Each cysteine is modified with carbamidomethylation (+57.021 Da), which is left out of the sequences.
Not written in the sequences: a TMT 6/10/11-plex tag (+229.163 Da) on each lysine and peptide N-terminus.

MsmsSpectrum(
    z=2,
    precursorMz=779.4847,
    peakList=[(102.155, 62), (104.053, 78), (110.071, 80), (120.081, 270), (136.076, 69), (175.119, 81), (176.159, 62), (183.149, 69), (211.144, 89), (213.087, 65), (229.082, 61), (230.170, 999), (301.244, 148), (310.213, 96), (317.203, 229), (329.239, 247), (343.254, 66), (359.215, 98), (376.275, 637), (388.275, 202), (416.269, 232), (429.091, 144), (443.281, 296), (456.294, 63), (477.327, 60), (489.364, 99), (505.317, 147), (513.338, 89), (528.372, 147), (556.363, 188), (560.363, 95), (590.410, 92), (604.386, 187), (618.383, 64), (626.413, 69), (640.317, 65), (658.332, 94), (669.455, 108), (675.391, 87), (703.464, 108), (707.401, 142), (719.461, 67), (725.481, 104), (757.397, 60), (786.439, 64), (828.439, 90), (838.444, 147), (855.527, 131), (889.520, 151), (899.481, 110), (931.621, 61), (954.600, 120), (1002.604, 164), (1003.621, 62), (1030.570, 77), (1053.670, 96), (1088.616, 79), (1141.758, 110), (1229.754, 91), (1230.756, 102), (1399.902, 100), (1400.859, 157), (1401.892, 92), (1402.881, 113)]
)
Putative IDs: {"VNILGEVVEK": "firm, 99%"}
Molecular formula: C65[13C]8H126N14[15N]2O20; Monoisotopic mass: 1556.9543 Da; Mass error: +0.3 ppm; Share of listed intensity explained: 47%; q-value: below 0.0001; Species: Rattus norvegicus
Identified fragments: 376.275 = y1; 505.317 = y2; 604.386 = y3; 703.464 = y4; 889.520 = y6; 1002.604 = y7; 1229.754 = y9; 329.239 = b1; 443.281 = b2; 556.363 = b3; 669.455 = b4; 855.527 = b6; 954.600 = b7; 1053.670 = b8; 301.244 = a1; 528.372 = a3; 230.170 = whole tag; 1230.756 = y9 M+1

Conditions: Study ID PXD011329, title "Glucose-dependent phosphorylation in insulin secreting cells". organism=Rattus norvegicus. The study asks how glucose stimulation changes protein phosphorylation and kinase activity over time in insulin-secreting rat beta-cells. INS-1E cells were exposed to high glucose (16.7 mM) or kept at low glucose (2.5 mM) for 5, 30 and 60 min. Samples were TMT10plex-multiplexed, so each run holds several conditions, and both phospho-enriched and non-enriched fractions were analysed. Sample details: strain: INS-1E; material: cell lysate; medium: Krebs-Ringer bicarbonate HEPES buffer; multiplexed conditions: high glucose 16.7 mM and low glucose 2.5 mM at 5, 30 and 60 min. Proteolysis: trypsin. The measurements were made on LTQ Orbitrap Elite.